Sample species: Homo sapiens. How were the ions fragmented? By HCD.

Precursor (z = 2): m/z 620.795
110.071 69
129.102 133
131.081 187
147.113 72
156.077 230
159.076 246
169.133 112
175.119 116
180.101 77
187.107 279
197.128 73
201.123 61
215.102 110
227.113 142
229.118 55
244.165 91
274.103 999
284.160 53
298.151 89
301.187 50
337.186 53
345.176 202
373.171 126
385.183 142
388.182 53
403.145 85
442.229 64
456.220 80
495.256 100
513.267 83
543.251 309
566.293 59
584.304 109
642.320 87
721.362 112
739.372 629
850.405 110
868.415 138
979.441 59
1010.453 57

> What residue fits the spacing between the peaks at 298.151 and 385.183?
The separation is 87.032, consistent with serine (S) at residue mass 87.032.

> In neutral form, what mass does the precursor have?
Mass (neutral) 1239.575 Da, computed as (m/z − 1.00728) × 2.

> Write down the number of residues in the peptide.
13 residues long.

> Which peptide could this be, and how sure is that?
SADVEPVSASAAH (99%)

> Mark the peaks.
y1	156.077
y2	227.113
y3	298.151
y4	385.183
y5	456.220
y6	543.251
y7	642.320
y8	739.372
y9	868.415
b2	159.076
b3	274.103
b4	373.171
y8-H2O	721.362
y9-H2O	850.405
a2	131.081
a4	345.176
int. PV-CO	169.133
int. VS	187.107
int. PV	197.128
int. VE-CO	201.123
int. DV	215.102
int. VE	229.118
int. PVS	284.160
int. PVSAS	442.229
int. PVSASA	513.267
immonium H	110.071

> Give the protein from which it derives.
Ras GTPase-activating protein 3 (RASA3, Q14644), residues 310 to 322.

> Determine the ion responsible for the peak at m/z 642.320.
The ion y7 gives the peak at m/z 642.320; it corresponds to the last 7 residues (VSASAAH), charge 1+.

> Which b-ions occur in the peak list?
b2, b3 and b4.

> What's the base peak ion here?
m/z 274.103 corresponds to b3, i.e. the first 3 residues (SAD), charge 1+.